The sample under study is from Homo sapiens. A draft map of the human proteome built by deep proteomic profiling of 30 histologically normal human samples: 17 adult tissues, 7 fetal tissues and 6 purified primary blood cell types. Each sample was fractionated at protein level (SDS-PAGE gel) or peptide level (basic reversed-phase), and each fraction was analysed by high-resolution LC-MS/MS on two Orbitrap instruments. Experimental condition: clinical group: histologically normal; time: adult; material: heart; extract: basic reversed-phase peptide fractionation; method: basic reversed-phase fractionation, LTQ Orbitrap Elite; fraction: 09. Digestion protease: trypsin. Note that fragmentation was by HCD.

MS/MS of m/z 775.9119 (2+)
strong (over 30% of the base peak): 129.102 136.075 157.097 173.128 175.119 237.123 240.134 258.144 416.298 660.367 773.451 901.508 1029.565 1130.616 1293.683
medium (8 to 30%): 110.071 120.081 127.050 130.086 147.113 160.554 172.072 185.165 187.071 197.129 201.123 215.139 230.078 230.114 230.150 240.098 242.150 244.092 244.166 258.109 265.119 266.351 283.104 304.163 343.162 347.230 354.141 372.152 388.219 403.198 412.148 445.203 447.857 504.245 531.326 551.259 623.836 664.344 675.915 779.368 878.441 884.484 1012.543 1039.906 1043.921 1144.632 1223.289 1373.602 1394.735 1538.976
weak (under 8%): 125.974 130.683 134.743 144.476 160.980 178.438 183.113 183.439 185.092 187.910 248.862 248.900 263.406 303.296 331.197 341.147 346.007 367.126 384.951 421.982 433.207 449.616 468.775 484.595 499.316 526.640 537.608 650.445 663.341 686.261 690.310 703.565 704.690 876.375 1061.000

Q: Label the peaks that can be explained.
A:
- 175.119: y1 +R
- 416.298: y3 +LK
- 531.326: y4 +D
- 660.367: y5 +E
- 773.451: y6 +L
- 901.508: y7 +Q
- 1029.565: y8 +Q
- 1130.616: y9 +T
- 1293.683: y10 +Y
- 1394.735: y11 +T
- 157.097: b1 +(carb)-L
- 258.144: b2 +T
- 884.484: y7-NH3
- 1012.543: y8-NH3
- 240.134: b2-H2O
- 403.198: b3-H2O
- 504.245: b4-H2O
- 129.102: a1
- 230.150: a2
- 230.114: int. TQ
- 237.123: int. TY-CO
- 242.150: int. QL
- 265.119: int. TY
- 136.075: imm. Y

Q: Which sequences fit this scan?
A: {"(carb)-LTYTQQLEDLKR": 0.99}